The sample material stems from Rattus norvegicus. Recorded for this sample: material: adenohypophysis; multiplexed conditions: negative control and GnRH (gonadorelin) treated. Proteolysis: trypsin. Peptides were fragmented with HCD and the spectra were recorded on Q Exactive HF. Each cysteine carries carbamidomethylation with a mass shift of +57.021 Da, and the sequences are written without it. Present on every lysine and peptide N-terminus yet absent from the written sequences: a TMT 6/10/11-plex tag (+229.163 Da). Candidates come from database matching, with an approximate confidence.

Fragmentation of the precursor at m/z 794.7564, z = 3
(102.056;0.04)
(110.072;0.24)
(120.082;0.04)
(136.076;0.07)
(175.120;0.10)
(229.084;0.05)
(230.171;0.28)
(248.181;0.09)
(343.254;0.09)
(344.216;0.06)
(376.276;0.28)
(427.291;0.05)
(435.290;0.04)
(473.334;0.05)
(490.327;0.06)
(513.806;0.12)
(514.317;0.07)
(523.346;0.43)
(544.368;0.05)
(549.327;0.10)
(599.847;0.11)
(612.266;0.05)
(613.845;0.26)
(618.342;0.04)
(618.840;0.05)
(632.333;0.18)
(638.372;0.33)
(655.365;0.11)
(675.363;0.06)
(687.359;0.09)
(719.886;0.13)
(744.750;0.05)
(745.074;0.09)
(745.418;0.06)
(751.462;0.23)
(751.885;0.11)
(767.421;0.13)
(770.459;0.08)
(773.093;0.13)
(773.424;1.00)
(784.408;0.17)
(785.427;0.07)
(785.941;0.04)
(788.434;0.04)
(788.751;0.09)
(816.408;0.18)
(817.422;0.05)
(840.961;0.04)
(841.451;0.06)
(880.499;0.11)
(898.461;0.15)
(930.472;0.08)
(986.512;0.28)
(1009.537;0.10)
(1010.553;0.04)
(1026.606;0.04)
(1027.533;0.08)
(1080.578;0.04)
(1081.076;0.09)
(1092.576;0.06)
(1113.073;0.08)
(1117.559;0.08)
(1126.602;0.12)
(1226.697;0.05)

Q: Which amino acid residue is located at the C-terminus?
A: Lysine, symbol K.

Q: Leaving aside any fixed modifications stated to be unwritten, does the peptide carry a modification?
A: Yes, report oxidation on M7.

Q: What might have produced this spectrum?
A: KFYEAEM(ox)EELDFK
Probability correct: 0.99

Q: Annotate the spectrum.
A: y1 = 376.276; y2 = 523.346; y3 = 638.372; y4 = 751.462; y5 = 880.499; y6 = 1009.537; b4 = 1026.606; b4++ = 513.806; b5++ = 549.327; b6 = 1226.697; b6++ = 613.845; b7++ = 687.359; b8++ = 751.885; b9++ = 816.408; b11++ = 930.472; y7-CH4SO = 1092.576; parent-CH4SO+++ = 773.424; parent-H2O+++ = 788.751; E immonium = 102.056; F immonium = 120.082; Y immonium = 136.076; cleaved tag = 230.171

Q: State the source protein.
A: Serpin B6 (Serpinb6a, A0ABK0LM84), residues 178 to 190; the same sequence is also encoded elsewhere (other genes: 1).

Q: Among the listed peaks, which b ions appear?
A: b4, b5, b6, b7, b8, b9 and b11.